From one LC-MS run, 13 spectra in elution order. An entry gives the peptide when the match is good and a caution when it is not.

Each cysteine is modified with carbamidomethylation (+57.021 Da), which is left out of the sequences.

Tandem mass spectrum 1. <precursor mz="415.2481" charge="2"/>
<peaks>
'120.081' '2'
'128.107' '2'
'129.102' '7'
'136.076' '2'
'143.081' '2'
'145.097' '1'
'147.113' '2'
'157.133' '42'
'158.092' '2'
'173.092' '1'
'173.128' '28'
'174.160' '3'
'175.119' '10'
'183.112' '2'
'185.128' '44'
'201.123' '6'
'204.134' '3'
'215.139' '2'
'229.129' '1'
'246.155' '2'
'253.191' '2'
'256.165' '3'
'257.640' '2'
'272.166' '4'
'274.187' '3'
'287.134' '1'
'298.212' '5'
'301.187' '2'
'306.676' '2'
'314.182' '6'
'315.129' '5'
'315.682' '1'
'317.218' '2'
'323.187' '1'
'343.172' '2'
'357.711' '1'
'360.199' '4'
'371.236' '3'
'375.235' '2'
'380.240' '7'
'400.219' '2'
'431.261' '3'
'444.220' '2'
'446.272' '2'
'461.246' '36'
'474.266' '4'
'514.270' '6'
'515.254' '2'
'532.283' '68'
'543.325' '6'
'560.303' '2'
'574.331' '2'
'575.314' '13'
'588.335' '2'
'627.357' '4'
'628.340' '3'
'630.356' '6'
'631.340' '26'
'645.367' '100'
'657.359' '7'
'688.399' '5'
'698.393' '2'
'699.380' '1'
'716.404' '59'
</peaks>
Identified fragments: 175.119 y1, 246.155 y2, 360.199 y3, 461.246 y4, 532.283 y5, 645.367 y6, 323.187 y6(2+), 716.404 y7, 185.128 b2, 298.212 b3, 158.092 y1-NH3, 229.129 y2-NH3, 343.172 y3-NH3, 444.220 y4-NH3, 514.270 y5-H2O, 515.254 y5-NH3, 257.640 y5-H2O(2+), 627.357 y6-H2O, 628.340 y6-NH3, 314.182 y6-H2O(2+), 698.393 y7-H2O, 699.380 y7-NH3, 157.133 a2, 145.097 internal AT-CO, 173.092 internal AT, 256.165 internal ALA, 287.134 internal ATN, 400.219 internal LATN
Proposed sequence: IALATNAR - 99%

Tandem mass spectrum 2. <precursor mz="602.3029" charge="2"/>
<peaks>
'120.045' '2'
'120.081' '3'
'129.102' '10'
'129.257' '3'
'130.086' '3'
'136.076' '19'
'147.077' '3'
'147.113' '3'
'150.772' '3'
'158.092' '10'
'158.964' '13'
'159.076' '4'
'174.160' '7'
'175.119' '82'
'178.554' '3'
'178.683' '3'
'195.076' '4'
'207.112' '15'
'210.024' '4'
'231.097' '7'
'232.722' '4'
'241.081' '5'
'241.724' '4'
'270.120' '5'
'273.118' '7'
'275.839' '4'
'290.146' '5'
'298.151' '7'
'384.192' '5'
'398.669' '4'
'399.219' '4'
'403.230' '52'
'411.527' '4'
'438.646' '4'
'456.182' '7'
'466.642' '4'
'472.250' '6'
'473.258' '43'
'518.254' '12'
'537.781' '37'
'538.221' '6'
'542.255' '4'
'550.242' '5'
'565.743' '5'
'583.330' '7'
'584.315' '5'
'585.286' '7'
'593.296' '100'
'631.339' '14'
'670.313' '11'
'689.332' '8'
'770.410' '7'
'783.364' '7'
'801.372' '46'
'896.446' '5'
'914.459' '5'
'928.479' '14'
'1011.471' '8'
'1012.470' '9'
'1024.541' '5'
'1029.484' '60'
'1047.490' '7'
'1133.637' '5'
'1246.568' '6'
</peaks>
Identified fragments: 175.119 y1, 290.146 y2, 403.230 y3, 518.254 y4, 631.339 y5, 473.258 y8(2+), 537.781 y9(2+), 801.372 b7, 914.459 b8, 1029.484 b9, 158.092 y1-NH3, 273.118 y2-NH3, 770.410 y6-NH3, 928.479 y8-NH3, 241.081 b2-H2O, 783.364 b7-H2O, 896.446 b8-H2O, 1011.471 b9-H2O, 231.097 a2, 593.296 p-H2O(2+), 159.076 internal GT, 1012.470 b9-H2O isotope
Proposed sequence: EEGTRLDLDR - 99%

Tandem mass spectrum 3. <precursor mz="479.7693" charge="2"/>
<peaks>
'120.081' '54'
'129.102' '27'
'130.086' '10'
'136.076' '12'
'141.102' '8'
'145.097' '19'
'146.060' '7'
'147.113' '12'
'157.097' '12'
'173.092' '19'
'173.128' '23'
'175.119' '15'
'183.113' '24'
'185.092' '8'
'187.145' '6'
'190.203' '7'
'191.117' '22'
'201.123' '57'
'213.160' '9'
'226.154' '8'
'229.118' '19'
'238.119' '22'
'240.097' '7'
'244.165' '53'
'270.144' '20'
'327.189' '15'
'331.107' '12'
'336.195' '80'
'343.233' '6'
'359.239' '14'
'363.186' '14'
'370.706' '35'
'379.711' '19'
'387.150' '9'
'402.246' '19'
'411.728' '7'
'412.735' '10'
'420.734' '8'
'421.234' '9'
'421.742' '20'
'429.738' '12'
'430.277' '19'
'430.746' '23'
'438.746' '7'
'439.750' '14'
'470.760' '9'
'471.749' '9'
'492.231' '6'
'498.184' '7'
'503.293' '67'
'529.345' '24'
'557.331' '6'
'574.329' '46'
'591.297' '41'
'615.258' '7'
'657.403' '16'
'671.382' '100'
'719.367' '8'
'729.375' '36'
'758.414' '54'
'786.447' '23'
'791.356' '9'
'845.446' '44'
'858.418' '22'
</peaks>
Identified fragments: 175.119 y1, 359.239 y3, 430.277 y4, 529.345 y5, 657.403 y6, 786.447 y7, 173.092 b2, 420.734 y8-NH3(2+), 145.097 a2, 470.760 p-H2O(2+)
Proposed sequence: TAEQVAALR - 90%

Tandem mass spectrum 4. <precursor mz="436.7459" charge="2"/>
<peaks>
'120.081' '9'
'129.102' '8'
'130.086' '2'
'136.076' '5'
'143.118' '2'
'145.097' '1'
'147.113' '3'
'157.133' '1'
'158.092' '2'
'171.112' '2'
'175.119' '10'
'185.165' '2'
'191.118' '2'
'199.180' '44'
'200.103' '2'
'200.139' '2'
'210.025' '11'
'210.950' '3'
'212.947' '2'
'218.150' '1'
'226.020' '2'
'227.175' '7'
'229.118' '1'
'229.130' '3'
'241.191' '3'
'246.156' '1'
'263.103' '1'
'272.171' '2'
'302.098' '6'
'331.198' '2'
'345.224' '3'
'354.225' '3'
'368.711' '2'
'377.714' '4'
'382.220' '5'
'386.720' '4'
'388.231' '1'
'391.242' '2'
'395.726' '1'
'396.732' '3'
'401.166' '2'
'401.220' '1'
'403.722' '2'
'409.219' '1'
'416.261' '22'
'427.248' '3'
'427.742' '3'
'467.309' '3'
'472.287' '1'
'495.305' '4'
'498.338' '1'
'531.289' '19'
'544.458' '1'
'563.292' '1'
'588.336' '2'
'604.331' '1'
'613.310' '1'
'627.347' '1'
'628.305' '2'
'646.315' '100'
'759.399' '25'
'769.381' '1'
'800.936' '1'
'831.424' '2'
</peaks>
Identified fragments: 175.119 y1, 246.156 y2, 345.224 y3, 416.261 y4, 531.289 y5, 646.315 y6, 759.399 y7, 227.175 b2, 158.092 y1-NH3, 229.130 y2-NH3, 628.305 y6-H2O, 199.180 a2, 427.742 p-H2O(2+), 143.118 internal AV-CO, 171.112 internal AV, 229.118 internal ID, 302.098 internal DDA, 401.166 internal DDAV
Proposed sequence: IIDDAVAR - 99%

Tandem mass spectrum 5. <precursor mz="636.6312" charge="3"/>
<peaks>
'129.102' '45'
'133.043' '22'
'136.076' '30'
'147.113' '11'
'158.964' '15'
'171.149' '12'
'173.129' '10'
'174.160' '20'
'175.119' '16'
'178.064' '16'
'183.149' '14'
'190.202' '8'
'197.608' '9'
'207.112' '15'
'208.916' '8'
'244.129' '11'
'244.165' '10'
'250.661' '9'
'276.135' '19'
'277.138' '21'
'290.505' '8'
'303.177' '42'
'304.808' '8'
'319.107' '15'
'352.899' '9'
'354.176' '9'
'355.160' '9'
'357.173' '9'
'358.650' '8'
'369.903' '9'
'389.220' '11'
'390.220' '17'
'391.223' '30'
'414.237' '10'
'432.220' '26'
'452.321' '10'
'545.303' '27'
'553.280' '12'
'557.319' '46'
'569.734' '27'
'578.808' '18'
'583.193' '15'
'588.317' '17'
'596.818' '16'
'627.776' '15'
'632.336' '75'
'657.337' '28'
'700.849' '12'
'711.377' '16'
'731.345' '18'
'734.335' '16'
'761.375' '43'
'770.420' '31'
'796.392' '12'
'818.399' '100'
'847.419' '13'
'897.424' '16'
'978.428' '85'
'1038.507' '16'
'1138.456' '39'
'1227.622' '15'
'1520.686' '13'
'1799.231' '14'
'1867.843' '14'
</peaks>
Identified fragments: 175.119 y1, 303.177 y2, 432.220 y3, 545.303 y4, 632.336 y5, 761.375 y6, 818.399 y7, 978.428 y8, 1138.456 y9, 569.734 y9(2+), 731.345 y12(2+), 897.424 y15(2+), 319.107 b3, 657.337 b6, 770.420 b7, 276.135 internal M[Oxidation]K, 452.321 internal KPII, 133.043 C(cam) immonium
Proposed sequence: NGM[Oxidation]KPIICCGESLEQR - 99%

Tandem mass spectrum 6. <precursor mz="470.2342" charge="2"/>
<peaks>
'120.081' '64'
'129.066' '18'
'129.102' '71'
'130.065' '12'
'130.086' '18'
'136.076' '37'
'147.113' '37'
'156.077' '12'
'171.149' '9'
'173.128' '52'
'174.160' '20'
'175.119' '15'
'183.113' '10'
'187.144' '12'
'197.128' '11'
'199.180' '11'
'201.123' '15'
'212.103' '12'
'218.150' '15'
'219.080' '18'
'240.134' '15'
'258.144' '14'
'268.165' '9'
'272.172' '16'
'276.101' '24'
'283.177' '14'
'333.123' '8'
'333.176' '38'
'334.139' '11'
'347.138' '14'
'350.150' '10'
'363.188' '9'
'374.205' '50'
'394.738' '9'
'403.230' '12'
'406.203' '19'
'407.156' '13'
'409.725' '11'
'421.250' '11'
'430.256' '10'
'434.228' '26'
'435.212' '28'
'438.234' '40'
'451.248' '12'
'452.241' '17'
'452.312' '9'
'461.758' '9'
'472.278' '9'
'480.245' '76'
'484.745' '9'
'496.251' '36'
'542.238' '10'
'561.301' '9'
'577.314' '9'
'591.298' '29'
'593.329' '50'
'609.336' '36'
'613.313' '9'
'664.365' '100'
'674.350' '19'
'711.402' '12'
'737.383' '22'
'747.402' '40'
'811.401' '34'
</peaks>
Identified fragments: 147.113 y1, 333.176 y3, 480.245 y4, 593.329 y5, 664.365 y6, 811.401 y7, 406.203 y7(2+), 129.066 b2, 276.101 b3, 347.138 b4, 129.102 y1-H2O, 130.086 y1-NH3, 258.144 y2-H2O, 747.402 y7-CH4SO, 374.205 y7-CH4SO(2+), 212.103 b3-CH4SO, 438.234 p-CH4SO(2+), 334.139 internal FGE, 120.081 F immonium
Proposed sequence: GAM[Oxidation]ALFGEK - 99%

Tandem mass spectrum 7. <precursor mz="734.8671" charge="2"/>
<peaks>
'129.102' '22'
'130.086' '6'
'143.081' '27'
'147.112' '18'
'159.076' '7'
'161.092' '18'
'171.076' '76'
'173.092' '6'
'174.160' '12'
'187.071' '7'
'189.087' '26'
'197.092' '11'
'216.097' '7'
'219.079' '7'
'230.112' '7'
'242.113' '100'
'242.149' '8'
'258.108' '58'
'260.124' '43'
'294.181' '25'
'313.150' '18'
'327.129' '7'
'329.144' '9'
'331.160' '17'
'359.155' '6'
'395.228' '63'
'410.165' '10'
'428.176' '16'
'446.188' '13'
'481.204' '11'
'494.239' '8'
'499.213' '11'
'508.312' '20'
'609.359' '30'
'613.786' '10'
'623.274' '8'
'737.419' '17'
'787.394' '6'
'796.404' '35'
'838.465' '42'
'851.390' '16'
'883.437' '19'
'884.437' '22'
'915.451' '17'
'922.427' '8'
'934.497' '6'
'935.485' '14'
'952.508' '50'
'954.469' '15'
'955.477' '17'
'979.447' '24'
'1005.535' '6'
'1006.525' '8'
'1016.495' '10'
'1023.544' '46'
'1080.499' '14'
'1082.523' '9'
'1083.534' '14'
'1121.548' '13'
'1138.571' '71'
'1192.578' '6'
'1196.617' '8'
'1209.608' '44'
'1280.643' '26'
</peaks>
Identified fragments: 147.112 y1, 294.181 y2, 395.228 y3, 508.312 y4, 609.359 y5, 737.419 y6, 838.465 y7, 952.508 y8, 1023.544 y9, 1138.571 y10, 1209.608 y11, 1280.643 y12, 189.087 b2, 260.124 b3, 331.160 b4, 446.188 b5, 129.102 y1-H2O, 130.086 y1-NH3, 934.497 y8-H2O, 935.485 y8-NH3, 1005.535 y9-H2O, 1006.525 y9-NH3, 1121.548 y10-NH3, 1192.578 y11-NH3, 171.076 b2-H2O, 242.113 b3-H2O, 313.150 b4-H2O, 428.176 b5-H2O, 499.213 b6-H2O, 161.092 a2, 159.076 internal AD-CO, 173.092 internal TA, 187.071 internal AD, 216.097 internal NT, 230.112 internal TQ, 329.144 internal AADA, 359.155 internal TAAD
Proposed sequence: STAADANTQTITFK - 99%
Another precursor seems to contribute: AADMTGADIEAM[Oxidation]TR, 2+, precursor 734.82. Ions: 143.081 b2, 258.108 b3, 494.239 y4, 851.390 y7, 922.427 y8, 979.447 y9, 1080.499 y10

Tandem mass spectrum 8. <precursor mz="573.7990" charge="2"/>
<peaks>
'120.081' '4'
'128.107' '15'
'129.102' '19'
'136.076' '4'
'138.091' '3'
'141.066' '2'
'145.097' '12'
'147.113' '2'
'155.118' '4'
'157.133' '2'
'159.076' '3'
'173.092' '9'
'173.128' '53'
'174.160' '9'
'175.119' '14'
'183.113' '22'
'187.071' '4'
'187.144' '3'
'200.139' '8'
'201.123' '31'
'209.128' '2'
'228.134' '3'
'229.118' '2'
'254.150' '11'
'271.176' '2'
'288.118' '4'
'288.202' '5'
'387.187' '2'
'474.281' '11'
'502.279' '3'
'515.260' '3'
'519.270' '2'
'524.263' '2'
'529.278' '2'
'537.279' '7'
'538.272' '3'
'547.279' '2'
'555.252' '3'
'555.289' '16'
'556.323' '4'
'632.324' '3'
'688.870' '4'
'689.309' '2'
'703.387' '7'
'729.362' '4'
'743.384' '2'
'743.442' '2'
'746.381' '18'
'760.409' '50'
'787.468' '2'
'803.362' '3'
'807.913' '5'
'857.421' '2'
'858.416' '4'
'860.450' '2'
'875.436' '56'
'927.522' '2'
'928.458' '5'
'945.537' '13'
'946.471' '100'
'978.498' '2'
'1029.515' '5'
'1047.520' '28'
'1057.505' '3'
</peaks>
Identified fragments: 175.119 y1, 288.202 y2, 474.281 y3, 703.387 y5, 760.409 y6, 875.436 y7, 946.471 y8, 1047.520 y9, 524.263 y9(2+), 201.123 b2, 387.187 b4, 271.176 y2-NH3, 743.384 y6-NH3, 857.421 y7-H2O, 858.416 y7-NH3, 928.458 y8-H2O, 1029.515 y9-H2O, 515.260 y9-H2O(2+), 183.113 b2-H2O, 254.150 b3-H2O, 173.128 a2, 145.097 internal TA-CO, 159.076 internal AD-CO, 173.092 internal TA, 187.071 internal AD, 288.118 internal TAD, 529.278 internal QTWL
Proposed sequence: VTADGQTWLR - 99%

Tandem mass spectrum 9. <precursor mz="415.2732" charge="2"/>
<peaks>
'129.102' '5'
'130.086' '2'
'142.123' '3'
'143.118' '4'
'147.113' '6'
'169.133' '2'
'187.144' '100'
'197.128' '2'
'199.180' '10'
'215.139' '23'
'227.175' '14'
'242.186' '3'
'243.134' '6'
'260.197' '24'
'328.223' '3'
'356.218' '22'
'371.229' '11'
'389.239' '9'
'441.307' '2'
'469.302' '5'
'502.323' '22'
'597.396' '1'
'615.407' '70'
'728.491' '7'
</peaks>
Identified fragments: 147.113 y1, 260.197 y2, 502.323 y4, 615.407 y5, 728.491 y6, 215.139 b2, 328.223 b3, 129.102 y1-H2O, 130.086 y1-NH3, 242.186 y2-H2O, 597.396 y5-H2O, 197.128 b2-H2O, 187.144 a2, 199.180 internal IL-CO, 227.175 internal IL, 243.134 internal LE, 356.218 internal ILE, 469.302 internal ILEL
Proposed sequence: TILELLK - 55% or TILLELK - 45%

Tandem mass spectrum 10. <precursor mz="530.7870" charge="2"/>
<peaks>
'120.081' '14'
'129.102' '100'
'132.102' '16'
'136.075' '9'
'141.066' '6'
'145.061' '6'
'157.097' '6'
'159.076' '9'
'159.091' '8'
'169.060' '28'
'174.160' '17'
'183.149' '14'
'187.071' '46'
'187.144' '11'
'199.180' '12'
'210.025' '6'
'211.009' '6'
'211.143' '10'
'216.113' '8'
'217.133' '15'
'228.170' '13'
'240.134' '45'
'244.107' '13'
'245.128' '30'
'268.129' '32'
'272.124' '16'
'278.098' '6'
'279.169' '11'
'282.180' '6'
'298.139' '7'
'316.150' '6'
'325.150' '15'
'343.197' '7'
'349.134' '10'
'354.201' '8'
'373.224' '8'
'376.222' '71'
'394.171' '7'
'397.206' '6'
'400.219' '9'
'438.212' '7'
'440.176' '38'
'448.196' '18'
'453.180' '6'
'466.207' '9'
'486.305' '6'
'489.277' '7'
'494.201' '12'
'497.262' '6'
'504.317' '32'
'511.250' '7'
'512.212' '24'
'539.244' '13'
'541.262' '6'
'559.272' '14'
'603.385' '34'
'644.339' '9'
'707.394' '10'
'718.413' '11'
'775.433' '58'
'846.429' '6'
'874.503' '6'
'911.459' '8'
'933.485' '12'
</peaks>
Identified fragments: 132.102 y1, 279.169 y2, 376.222 y3, 504.317 y4, 603.385 y5, 718.413 y6, 775.433 y7, 874.503 y8, 187.071 b2, 486.305 y4-H2O, 169.060 b2-H2O, 268.129 b3-H2O, 325.150 b4-H2O, 440.176 b5-H2O, 539.244 b6-H2O, 911.459 b9-H2O, 159.076 a2, 129.102 internal GV-CO, 157.097 internal GV, 217.133 internal PF-CO, 228.170 internal VK, 245.128 internal PF, 272.124 internal VGD, 343.197 internal DVK, 373.224 internal KPF, 400.219 internal GDVK, 120.081 F immonium
Proposed sequence: EGVGDVKPFL - 99%

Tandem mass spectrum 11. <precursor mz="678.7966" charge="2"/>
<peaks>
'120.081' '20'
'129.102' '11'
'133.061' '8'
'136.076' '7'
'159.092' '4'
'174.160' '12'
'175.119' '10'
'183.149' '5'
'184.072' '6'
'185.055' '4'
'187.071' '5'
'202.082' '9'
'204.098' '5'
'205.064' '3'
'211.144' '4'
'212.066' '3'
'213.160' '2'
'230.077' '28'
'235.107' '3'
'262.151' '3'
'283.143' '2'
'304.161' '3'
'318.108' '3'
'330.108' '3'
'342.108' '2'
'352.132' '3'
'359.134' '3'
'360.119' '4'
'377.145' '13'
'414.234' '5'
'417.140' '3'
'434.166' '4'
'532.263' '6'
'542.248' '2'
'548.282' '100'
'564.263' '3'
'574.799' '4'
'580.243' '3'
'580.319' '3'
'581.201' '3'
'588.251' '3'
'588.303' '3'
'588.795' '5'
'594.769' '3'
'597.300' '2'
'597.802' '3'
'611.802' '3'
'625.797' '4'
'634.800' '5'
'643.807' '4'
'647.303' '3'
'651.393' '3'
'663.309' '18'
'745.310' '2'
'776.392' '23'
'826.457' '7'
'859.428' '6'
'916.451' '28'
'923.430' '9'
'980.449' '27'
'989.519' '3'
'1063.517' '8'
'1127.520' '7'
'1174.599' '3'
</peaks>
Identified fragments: 175.119 y1, 304.161 y2, 548.282 y4, 663.309 y5, 776.392 y6, 923.430 y7, 980.449 y8, 1127.520 y9, 564.263 y9(2+), 230.077 b2, 377.145 b3, 434.166 b4, 581.201 b5, 859.428 y7-CH4SO, 916.451 y8-CH4SO, 1063.517 y9-CH4SO, 532.263 y9-CH4SO(2+), 212.066 b2-H2O, 359.134 b3-H2O, 360.119 b3-NH3, 417.140 b4-NH3, 745.310 b7-CH4SO, 202.082 a2, 205.064 internal GM[Oxidation], 352.132 internal FGM[Oxidation], 120.081 F immonium
Proposed sequence: NDFGM[Oxidation]LDPFER - 99%

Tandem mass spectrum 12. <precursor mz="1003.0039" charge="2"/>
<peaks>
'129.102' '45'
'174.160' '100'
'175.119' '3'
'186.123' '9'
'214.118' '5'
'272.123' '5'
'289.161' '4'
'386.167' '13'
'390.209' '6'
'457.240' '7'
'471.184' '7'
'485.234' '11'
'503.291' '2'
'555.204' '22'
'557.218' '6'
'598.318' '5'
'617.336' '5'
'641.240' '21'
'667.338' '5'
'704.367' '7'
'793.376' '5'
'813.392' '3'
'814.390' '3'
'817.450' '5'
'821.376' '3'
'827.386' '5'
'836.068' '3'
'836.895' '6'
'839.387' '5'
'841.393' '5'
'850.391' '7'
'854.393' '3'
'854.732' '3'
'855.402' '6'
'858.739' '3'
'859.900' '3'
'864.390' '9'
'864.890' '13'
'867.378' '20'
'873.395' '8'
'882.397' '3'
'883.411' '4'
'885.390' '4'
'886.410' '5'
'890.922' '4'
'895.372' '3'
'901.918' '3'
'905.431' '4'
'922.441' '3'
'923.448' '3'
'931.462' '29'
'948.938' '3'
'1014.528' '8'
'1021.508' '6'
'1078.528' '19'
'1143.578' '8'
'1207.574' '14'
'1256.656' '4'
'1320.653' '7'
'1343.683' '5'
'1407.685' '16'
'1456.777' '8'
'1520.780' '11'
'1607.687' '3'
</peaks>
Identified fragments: 175.119 y1, 289.161 y2, 390.209 y3, 503.291 y4, 617.336 y5, 704.367 y6, 817.450 y7, 1021.508 y9, 1078.528 y10, 1207.574 y11, 1320.653 y12, 1407.685 y13, 1520.780 y14, 214.118 b2, 386.167 b4, 485.234 b5, 598.318 b6, 1014.528 y10-CH4SO, 1143.578 y11-CH4SO, 1256.656 y12-CH4SO, 1343.683 y13-CH4SO, 1456.777 y14-CH4SO, 667.338 b7-H2O, 186.123 a2, 457.240 a5, 272.123 internal VDG
Proposed sequence: NVDGVLSLEGGM[Oxidation]LSNLTNR - 99%

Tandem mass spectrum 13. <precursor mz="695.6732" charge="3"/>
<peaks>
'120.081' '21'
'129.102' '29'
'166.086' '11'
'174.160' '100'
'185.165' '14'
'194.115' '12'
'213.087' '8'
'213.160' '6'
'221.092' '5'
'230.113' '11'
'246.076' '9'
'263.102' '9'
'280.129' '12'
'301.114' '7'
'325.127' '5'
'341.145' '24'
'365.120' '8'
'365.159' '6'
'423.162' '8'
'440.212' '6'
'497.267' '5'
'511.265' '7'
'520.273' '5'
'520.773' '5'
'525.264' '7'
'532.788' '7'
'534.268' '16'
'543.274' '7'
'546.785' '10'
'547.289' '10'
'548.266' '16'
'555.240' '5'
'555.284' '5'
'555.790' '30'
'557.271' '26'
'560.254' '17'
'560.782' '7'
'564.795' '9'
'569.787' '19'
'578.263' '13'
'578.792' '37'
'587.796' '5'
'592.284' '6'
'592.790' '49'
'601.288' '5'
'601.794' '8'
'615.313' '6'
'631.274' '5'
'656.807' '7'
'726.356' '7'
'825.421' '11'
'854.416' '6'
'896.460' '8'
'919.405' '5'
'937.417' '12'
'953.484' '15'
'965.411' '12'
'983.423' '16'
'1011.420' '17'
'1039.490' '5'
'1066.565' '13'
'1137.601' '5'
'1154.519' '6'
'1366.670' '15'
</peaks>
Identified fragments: 166.086 y1, 280.129 y2, 213.160 b2, 726.356 b7, 825.421 b8, 896.460 b9, 953.484 b10, 1066.565 b11, 1137.601 b12, 1366.670 b14, 263.102 y2-NH3, 185.165 a2, 120.081 F immonium
Proposed sequence: VIDGFHGVAGLANDPDQVNF - 99%

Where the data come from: The protein sample was treated with trypsin for digestion. Run on Q Exactive HF.